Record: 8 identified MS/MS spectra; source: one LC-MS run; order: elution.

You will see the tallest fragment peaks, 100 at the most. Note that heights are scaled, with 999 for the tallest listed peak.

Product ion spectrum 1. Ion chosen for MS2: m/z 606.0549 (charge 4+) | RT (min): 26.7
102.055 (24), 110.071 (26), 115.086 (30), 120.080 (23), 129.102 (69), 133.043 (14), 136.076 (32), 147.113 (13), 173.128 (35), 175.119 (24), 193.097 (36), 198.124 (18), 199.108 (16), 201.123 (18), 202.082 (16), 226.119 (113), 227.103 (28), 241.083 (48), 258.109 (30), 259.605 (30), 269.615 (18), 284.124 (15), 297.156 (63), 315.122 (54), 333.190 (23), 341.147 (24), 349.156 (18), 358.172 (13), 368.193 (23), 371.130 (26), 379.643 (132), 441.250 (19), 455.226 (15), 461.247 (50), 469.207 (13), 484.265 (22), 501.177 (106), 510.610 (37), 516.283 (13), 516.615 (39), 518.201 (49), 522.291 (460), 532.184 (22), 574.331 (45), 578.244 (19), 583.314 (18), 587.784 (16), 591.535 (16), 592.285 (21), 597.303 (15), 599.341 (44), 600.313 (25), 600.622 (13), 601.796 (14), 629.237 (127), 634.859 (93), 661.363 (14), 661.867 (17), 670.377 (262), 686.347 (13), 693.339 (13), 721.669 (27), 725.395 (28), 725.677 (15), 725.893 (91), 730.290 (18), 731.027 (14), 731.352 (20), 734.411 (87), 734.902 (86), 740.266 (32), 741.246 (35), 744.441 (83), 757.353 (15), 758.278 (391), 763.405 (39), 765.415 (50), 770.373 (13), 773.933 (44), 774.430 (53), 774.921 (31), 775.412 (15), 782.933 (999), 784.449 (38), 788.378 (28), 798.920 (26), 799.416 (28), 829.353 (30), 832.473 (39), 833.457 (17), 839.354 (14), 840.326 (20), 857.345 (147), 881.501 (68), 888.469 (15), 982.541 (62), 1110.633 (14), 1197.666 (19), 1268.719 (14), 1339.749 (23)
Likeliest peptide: PEGGC(cam)QEVPQAASKTHGLLQASR
Confidence: almost certain, 99%
Precursor error: +1.6 ppm; Residues the ladder does not order: P1-E2, G17-L18, A21-S22
Annotation:
mz,ion
782.933,y15²⁺
522.291,y15³⁺
758.278,b7
670.377,y13²⁺
857.345,b8
629.237,b6
226.119,internal PQ
501.177,b5
634.859,y12²⁺
725.893,y14-NH3²⁺
734.411,y14²⁺
744.441,y7
881.501,y8
297.156,internal PQA
982.541,y9
774.430,y15-H2O²⁺ iso1
461.247,y4
574.331,y5
599.341,y11²⁺
773.933,y15-H2O²⁺
832.473,y16²⁺
741.246,b7-NH3
740.266,b7-H2O
829.353,a8
258.109,internal QE
227.103,b2
725.395,y14-H2O²⁺
110.071,immonium H
341.147,b4
102.055,immonium E
175.119,y1
1339.749,y13
368.193,internal PQAA
333.190,y3
840.326,b8-NH3
1197.666,y11
441.250,y8²⁺
198.124,internal PQ-CO
661.867,y13-NH3²⁺
199.108,a2
888.469,y17-NH3²⁺
455.226,internal PQAAS
284.124,b3
661.363,y13-H2O²⁺
1110.633,y10
1268.719,y12
601.796,p-NH3⁴⁺
133.043,immonium C(cam)
358.172,internal QAAS

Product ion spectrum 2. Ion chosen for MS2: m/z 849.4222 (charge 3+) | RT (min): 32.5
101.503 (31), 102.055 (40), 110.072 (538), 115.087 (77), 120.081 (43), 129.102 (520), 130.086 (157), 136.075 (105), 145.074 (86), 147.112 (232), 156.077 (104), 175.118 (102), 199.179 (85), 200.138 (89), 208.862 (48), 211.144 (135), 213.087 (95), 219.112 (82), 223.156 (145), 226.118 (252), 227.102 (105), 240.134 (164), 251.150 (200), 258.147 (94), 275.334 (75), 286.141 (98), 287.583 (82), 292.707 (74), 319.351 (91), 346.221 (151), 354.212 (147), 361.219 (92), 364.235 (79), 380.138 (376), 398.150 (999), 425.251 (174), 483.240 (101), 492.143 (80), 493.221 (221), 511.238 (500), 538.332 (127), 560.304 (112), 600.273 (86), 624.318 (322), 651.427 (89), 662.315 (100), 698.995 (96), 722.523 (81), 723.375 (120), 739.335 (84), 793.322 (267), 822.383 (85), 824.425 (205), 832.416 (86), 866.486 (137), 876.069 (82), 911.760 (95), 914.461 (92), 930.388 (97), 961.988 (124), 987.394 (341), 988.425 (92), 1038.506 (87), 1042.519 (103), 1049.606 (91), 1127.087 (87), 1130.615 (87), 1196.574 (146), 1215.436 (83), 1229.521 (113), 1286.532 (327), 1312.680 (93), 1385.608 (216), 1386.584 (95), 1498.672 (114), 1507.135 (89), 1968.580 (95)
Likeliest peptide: EMHIIPQKAIVGEIGHGC(cam)NEGEK
Confidence: almost certain, 99%
Precursor error: +1.2 ppm; Residues the ladder does not order: E1-H3, P6-A9, E13-I14, G17-E22
Annotation:
mz,ion
398.150,b3
110.072,immonium H
129.102,y1-H2O
511.238,b4
380.138,b3-H2O
987.394,y9
1286.532,y12
624.318,b5
793.322,y7
226.118,internal PQ
147.112,y1
493.221,b4-H2O
1385.608,y13
251.150,internal HI
425.251,internal PQKA
130.086,y1-NH3
354.212,internal PQK
223.156,internal HI-CO
211.144,internal IP
538.332,internal PQKAI
961.988,y18²⁺
1498.672,y14
1229.521,y11
483.240,a4
286.141,internal VGE
930.388,y8
258.147,y2-H2O
200.138,internal KA
832.416,b7-NH3
364.235,internal HII
102.055,a1

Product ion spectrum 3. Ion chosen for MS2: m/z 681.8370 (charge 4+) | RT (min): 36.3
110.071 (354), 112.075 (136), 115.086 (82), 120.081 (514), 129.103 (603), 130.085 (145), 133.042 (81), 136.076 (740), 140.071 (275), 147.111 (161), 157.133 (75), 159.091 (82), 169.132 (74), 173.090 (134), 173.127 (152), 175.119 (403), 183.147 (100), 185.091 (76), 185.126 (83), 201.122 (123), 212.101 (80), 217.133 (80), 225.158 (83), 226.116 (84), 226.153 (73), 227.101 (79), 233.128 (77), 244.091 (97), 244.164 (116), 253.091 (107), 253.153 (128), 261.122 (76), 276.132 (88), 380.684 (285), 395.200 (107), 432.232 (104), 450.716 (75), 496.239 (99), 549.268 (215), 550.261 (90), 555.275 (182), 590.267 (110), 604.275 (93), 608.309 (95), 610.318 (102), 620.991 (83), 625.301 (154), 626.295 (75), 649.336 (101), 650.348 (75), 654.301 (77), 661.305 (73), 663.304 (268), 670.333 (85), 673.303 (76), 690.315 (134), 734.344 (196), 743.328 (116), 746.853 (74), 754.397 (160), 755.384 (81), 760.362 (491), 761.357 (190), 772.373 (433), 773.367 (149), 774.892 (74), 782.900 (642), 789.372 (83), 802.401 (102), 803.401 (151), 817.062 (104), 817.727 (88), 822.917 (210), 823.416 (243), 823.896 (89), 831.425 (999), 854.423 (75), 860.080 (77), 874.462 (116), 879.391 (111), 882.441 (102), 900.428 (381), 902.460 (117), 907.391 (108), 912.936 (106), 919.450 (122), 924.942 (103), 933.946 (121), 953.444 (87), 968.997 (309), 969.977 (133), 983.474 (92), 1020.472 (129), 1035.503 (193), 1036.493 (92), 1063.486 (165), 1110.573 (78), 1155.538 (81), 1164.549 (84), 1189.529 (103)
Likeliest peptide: FQRPQDQYPPFRFGTVPNGSTER
Confidence: almost certain, 99%
Precursor error: -0.6 ppm; Residues the ladder does not order: F1-Q2, P4-D6, P10-R12, G14-V16, G19-E22
Annotation:
mz,ion
831.425,y15²⁺
136.076,immonium Y
782.900,y14²⁺
120.081,immonium F
760.362,y7
772.373,b6
175.119,y1
900.428,b7
380.684,y7²⁺
663.304,y6
823.416,y15-NH3²⁺ iso1
549.268,y5
822.917,y15-NH3²⁺
1035.503,a8
1063.486,b8
173.127,internal TV-CO
201.122,internal TV
743.328,y7-NH3
817.062,y21³⁺
432.232,b3
924.942,b15-NH3²⁺
244.091,internal QD
276.132,b2
1164.549,y11
226.116,internal PQ
212.101,internal PN
233.128,internal YP-CO
261.122,internal YP
854.423,b13²⁺
450.716,b7²⁺

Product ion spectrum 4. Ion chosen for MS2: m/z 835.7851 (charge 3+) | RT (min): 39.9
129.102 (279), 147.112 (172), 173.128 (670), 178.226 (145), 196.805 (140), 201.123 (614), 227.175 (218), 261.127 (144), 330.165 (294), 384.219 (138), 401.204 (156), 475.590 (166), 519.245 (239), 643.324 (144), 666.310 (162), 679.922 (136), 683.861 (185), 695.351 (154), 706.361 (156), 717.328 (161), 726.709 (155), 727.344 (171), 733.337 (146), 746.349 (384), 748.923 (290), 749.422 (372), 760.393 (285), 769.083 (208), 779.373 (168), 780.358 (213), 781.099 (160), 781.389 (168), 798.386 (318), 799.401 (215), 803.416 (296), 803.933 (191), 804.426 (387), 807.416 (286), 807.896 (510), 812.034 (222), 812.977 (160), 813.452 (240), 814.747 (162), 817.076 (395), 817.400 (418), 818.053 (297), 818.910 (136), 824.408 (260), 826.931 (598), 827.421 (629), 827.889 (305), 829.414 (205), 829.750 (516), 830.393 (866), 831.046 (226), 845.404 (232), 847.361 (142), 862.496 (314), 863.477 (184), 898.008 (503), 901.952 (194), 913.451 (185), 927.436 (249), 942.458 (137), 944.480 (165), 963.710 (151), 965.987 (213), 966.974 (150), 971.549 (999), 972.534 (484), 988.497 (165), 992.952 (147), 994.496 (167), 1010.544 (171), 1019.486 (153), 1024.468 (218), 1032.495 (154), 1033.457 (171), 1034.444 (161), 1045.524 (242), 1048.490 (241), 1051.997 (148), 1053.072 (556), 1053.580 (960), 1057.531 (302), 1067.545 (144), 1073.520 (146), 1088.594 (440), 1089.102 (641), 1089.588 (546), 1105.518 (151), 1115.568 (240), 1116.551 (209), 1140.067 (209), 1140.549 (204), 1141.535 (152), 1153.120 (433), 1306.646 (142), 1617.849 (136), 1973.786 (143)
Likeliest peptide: SLEAYFAVQPRPSSEKIAAIAEK
Confidence: highly likely, 90%
Precursor error: +2.4 ppm; Residues the ladder does not order: S1-L2, V8-Q9, P10-E22
Annotation:
mz,ion
971.549,y18²⁺
1053.580,y19²⁺ iso1
173.128,a2
1089.102,y20²⁺ iso1
201.123,b2
1053.072,y19²⁺
898.008,y17²⁺
1088.594,y20²⁺
1153.120,y21²⁺
804.426,y15-NH3²⁺
749.422,y14²⁺ iso1
862.496,y16²⁺
330.165,b3
748.923,y14²⁺
129.102,y1-H2O
769.083,y21³⁺
147.112,y1
401.204,b4

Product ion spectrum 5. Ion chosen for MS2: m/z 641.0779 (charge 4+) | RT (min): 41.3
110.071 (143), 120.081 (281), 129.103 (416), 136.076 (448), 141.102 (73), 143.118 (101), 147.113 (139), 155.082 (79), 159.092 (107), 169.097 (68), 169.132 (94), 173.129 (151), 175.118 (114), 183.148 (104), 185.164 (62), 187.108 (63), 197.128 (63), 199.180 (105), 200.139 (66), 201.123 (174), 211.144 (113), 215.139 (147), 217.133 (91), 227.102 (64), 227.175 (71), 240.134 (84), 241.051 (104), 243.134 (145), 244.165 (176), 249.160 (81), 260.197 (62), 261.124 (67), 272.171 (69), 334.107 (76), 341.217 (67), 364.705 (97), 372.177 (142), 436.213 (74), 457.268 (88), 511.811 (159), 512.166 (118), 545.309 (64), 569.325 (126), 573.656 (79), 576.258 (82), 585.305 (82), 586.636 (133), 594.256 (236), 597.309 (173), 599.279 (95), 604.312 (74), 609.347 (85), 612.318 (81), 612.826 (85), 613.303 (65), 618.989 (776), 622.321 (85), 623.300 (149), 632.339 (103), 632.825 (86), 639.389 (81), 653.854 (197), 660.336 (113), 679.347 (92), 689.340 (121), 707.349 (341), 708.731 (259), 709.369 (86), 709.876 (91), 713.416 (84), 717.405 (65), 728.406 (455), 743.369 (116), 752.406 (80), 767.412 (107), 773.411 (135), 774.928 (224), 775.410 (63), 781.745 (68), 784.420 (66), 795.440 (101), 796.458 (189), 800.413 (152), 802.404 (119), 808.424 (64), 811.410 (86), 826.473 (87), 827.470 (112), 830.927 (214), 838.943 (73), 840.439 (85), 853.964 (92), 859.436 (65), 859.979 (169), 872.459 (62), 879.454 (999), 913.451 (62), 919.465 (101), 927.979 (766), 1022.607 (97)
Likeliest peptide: GHSPSQLPPGWTIRSTFLYSSSR
Confidence: almost certain, 99%
Precursor error: +0.1 ppm; Residues the ladder does not order: G1-Q6, I13-T16, F17-L18
Annotation:
mz,ion
879.454,y15²⁺
618.989,y16³⁺
927.979,y16²⁺
136.076,immonium Y
707.349,b7
120.081,immonium F
594.256,b6
830.927,y14²⁺
623.300,b12²⁺
110.071,immonium H
586.636,y15³⁺
689.340,b7-H2O
802.404,y13²⁺
175.118,y1
159.092,immonium W
919.465,y16-NH3²⁺
599.279,y5
679.347,a7
709.876,y12²⁺ iso1
709.369,y12²⁺
576.258,b6-H2O
436.213,y4
859.436,y7

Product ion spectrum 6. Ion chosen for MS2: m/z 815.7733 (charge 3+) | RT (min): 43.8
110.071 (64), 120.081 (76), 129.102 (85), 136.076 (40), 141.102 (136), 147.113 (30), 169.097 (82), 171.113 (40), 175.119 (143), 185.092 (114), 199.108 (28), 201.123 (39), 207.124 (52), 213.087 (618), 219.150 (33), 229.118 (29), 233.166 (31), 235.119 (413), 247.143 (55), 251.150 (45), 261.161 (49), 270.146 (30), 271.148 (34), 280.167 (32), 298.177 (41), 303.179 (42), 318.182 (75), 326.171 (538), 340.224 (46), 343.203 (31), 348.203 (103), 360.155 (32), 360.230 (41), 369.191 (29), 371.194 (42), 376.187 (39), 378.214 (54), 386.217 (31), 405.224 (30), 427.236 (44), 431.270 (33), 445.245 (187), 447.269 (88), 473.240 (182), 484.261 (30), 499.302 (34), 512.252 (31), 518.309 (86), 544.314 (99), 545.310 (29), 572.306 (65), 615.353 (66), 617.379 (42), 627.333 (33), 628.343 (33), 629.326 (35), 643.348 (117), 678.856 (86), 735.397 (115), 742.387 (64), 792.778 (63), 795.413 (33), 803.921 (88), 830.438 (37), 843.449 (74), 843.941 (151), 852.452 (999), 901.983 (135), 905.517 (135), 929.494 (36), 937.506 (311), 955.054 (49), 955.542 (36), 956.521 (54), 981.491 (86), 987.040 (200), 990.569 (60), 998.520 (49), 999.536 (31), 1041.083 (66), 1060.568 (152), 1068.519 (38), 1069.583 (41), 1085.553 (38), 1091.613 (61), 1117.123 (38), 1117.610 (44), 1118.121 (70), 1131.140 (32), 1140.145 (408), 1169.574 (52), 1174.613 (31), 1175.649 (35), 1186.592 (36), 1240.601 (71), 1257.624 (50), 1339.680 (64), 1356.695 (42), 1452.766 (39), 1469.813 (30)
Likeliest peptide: PDLFVAVPHLVATSPAGEGQRQR
Confidence: almost certain, 99%
Precursor error: +2.3 ppm; Residues the ladder does not order: P15-A16, G17-R21
Annotation:
mz,ion
852.452,y16²⁺
213.087,b2
326.171,b3
235.119,internal PH
937.506,y18²⁺
987.040,y19²⁺
445.245,a4
473.240,b4
1060.568,y20²⁺
843.941,y16-NH3²⁺
175.119,y1
901.983,y17²⁺
643.348,b6
735.397,y14²⁺
185.092,a2
348.203,internal PHL
544.314,a5
447.269,internal VPHL
803.921,y15²⁺
678.856,y13²⁺
518.309,internal PHLVA
981.491,y9-NH3
120.081,immonium F
318.182,internal FVA
843.449,y16-H2O²⁺
1240.601,y12-NH3
615.353,a6
572.306,b5
1339.680,y13-NH3
110.071,immonium H
247.143,internal FV
207.124,internal PH-CO
1169.574,y11-NH3
1257.624,y12
998.520,y9
261.161,internal LF
251.150,internal HL
1356.695,y13
303.179,y2
298.177,a3
360.230,internal LFV
171.113,internal VA
1452.766,y14-NH3
201.123,internal DL-CO
376.187,internal DLF
1117.123,y21²⁺
1068.519,y10-NH3
1085.553,y10
830.438,y7
1186.592,y11
629.326,y12²⁺
795.413,y15-NH3²⁺
219.150,internal FV-CO
431.270,internal LFVA
627.333,y5-NH3
1174.613,y22²⁺
233.166,internal LF-CO
405.224,internal AVPH
545.310,b10²⁺
229.118,internal DL
Probable co-eluting peptide: APPTTAVPSRTSLVLTLNELPNR (3+, m/z 816.46): b2 169.097, y3 386.217, y4 499.302, y5 628.343, y6 742.387, y8 956.521

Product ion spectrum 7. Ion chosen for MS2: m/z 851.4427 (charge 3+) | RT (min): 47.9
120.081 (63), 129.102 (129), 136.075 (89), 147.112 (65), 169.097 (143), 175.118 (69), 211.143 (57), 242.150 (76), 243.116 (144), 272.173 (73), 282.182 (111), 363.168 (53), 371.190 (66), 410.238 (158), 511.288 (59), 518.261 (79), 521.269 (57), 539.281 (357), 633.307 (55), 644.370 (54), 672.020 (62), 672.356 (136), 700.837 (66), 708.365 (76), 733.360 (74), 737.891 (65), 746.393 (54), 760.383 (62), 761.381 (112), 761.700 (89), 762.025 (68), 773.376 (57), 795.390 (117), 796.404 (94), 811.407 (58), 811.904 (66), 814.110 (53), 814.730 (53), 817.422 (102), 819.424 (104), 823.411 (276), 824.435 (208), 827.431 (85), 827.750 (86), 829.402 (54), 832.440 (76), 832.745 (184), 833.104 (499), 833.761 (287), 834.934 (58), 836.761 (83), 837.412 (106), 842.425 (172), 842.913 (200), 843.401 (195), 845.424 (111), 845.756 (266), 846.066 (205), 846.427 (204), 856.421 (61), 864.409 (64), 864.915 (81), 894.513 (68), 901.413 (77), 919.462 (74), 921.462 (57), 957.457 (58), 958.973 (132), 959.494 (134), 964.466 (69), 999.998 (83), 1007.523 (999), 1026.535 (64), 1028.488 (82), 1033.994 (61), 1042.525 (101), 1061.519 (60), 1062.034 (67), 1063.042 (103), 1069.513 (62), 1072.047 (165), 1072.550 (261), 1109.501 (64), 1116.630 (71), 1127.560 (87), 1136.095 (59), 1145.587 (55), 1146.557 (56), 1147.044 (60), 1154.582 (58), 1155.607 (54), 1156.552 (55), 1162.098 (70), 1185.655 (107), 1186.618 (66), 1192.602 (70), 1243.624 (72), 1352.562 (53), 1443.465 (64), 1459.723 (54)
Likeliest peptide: PALQEPPWSLGC(cam)TGLKAAMQIQR
Confidence: highly likely, 90%
Precursor error: +0.9 ppm; Residues the ladder does not order: P1-A2, P6-W8, S9-K16, A18-Q22
Annotation:
mz,ion
1007.523,y18²⁺
539.281,b5
845.756,p-NH3³⁺
1072.550,y19²⁺ iso1
1072.047,y19²⁺
410.238,b4
169.097,b2
282.182,b3
845.424,p-H2O³⁺
1063.042,y19-H2O²⁺
817.422,y7
1127.560,y20-NH3²⁺
708.365,y13-H2O²⁺
919.462,b8
1192.602,y21²⁺
175.118,y1
371.190,internal LQE
511.288,a5
521.269,b5-H2O
746.393,y6

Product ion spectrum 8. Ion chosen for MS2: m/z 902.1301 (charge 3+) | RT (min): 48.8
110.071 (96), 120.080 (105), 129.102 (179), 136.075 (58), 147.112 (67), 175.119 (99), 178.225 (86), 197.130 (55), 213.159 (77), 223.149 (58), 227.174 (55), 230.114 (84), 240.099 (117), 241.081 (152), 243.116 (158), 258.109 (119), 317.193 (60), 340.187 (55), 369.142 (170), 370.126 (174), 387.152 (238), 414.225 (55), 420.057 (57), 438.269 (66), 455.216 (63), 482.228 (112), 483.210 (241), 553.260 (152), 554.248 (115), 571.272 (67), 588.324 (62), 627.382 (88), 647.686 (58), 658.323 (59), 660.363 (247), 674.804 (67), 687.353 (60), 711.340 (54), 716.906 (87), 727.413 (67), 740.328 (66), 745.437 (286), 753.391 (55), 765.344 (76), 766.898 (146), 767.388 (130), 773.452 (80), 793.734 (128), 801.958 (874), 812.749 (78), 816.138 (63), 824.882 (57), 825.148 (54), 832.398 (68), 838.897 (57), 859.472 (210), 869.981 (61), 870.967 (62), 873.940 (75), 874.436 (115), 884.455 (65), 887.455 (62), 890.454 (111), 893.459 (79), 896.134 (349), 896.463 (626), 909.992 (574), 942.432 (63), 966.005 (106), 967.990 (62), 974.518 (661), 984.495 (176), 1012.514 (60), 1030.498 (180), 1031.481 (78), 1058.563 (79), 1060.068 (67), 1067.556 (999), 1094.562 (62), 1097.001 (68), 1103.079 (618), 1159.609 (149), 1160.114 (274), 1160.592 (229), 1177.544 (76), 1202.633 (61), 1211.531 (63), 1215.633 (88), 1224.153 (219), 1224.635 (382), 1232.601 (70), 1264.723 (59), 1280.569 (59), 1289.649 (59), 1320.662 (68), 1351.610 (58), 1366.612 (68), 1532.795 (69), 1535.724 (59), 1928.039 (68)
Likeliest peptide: QEELAWETDGLLPLERQLHEAAR
Confidence: almost certain, 99%
Precursor error: +2.5 ppm; Residues the ladder does not order: Q1-E2, P13-E20
Annotation:
mz,ion
1067.556,y18²⁺
801.958,y14²⁺
974.518,y17²⁺
896.463,p-H2O³⁺ iso1
1103.079,y19²⁺
909.992,y16²⁺
896.134,p-H2O³⁺
1160.114,y20²⁺ iso1
660.363,y11²⁺
483.210,b4-NH3
387.152,b3
859.472,y15²⁺
370.126,b3-NH3
369.142,b3-H2O
241.081,b2-NH3
553.260,b5-H2O
1159.609,y20²⁺
258.109,b2
240.099,b2-H2O
554.248,b5-NH3
482.228,b4-H2O
966.005,y17-NH3²⁺
175.119,y1
110.071,immonium H
1215.633,y21-NH3²⁺
716.906,y12²⁺
230.114,a2
773.452,y13²⁺
571.272,b5
740.328,b6-NH3
1094.562,y19-NH3²⁺
317.193,y3
340.187,internal PLE
227.174,internal LL

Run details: Experimental condition: run type: standard. Peptides were fragmented with HCD. Sample: chemically synthesised peptides.